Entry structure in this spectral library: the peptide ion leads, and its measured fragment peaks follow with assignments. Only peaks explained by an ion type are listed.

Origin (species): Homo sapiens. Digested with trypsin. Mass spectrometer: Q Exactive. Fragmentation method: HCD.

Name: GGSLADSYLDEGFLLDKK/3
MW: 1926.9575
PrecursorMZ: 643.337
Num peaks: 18
136.077 83 immonium Y
147.115 42 y1
184.073 20 b3-H2O
202.085 59 b3
274.106 20 int(ADS)
275.210 57 y2
297.160 24 b4-H2O
342.207 20 int(LLD)
390.239 28 y3
503.324 24 y4
589.334 24 y10^2
714.380 39 y12^2
771.901 55 y13^2
807.416 84 y14^2
820.505 57 y7
949.549 47 y8
1064.566 100 y9
1177.666 58 y10
Confidence: 0.99

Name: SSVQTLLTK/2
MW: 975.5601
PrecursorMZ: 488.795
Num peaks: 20
72.082 100 immonium V
84.046 6 immonium Q-NH3
84.082 9 immonium K-NH3
86.098 39 immonium L/I
101.072 8 immonium Q
129.104 12 y1-H2O
130.088 8 y1-NH3
147.079 19 a2
147.114 19 y1
157.063 4 b2-H2O
175.074 17 b2
248.164 12 y2
256.132 13 b3-H2O
361.250 12 y3
474.338 5 y4
575.381 24 y5
685.429 7 y6-H2O
686.420 15 y6-NH3
703.444 30 y6
802.512 13 y7
Confidence: 0.99

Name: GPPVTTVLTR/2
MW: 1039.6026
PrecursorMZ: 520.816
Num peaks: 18
72.082 28 immonium V
74.061 8 immonium T
86.098 95 immonium L/I
127.088 100 a2
155.083 62 b2
156.085 4 b2 isotope
173.131 4 int(VT-CO)
175.121 15 y1
201.126 4 int(VT)
215.142 4 int(LT)
252.137 14 b3
323.214 6 a4
351.206 5 b4
492.306 8 y9^2
589.376 9 y5
690.422 27 y6
789.490 14 y7
886.547 89 y8
Confidence: 0.99

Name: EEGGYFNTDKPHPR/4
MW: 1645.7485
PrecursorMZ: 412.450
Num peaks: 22
120.082 92 immonium F
136.077 100 immonium Y
175.121 30 y1
231.101 7 a2
241.085 19 b2-H2O
272.173 23 y2
278.116 6 int(GGY)
298.108 6 b3-H2O
317.696 11 y5^2
355.132 7 b4-H2O
409.230 6 y3
416.728 8 y7-H2O^2
425.738 14 y7^2
473.750 8 y8-H2O^2
474.243 20 y8-NH3^2
482.754 32 y8^2
506.289 53 y4
547.292 7 y9-H2O^2
547.787 8 y9-NH3^2
556.297 25 y9^2
634.383 13 y5
749.419 7 y6
Confidence: 0.99